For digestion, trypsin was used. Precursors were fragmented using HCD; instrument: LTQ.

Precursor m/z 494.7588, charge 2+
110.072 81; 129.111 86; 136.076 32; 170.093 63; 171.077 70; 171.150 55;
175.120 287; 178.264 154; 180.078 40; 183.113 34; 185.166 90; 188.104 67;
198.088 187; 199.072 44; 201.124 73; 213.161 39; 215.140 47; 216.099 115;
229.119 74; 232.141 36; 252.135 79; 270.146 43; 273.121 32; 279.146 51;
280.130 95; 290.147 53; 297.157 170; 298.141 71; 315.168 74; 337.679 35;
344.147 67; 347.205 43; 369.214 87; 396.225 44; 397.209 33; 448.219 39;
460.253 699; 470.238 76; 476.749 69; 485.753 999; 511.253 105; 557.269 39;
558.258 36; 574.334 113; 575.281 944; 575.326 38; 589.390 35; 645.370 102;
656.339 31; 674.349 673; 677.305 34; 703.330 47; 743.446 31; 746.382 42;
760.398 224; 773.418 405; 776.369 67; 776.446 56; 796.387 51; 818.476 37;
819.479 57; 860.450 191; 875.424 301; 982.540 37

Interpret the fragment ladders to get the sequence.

Precursor neutral mass is 987.503 Da (m/z 494.7588, charge state 2+).

Take water plus a proton (19.018) as the start and read the y series from the C-terminus:
y1 175.120: +156.102 = R
y2 290.147: +115.027 = D
y4 460.253: +170.106 = possibly A + V, or G + L/I (order not shown)
y5 575.281: +115.028 = D
y6 674.349: +99.068 = V
y7 773.418: +99.069 = V
y8 860.450: +87.032 = S
What remains between the final y ion and the whole peptide (MH+)? 128.06 = Q

b ladder (N-terminus first), start = proton (1.007):
b2 216.099: +215.092 = possibly N + T, or Q + S (order not shown)
b3 315.168: +99.069 = V

Sequence with mass gaps: QSVVD[170.106]DR.

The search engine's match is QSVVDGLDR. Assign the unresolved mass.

170.106 Da is GL, whose residues add up to 170.106.
The peptide's calculated mass is 987.499 Da.

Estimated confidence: confident, 99%
Labelled peaks: 485.753 is prec-H2O^2; 575.281 is y5; 460.253 is y4; 674.349 is y6; 773.418 is y7; 175.120 is y1; 860.450 is y8; 198.088 is b2-H2O; 297.157 is b3-H2O; 216.099 is b2; 511.253 is b5-H2O; 229.119 is internal LD; 315.168 is b3; 201.124 is internal LD-CO; 298.141 is b3-NH3; 188.104 is a2; 290.147 is y2; 796.387 is b8-H2O; 199.072 is b2-NH3; 396.225 is b4-H2O; 557.269 is y5-H2O; 558.258 is y5-NH3; 337.679 is y6^2; 397.209 is b4-NH3; 273.121 is y2-NH3; 656.339 is y6-H2O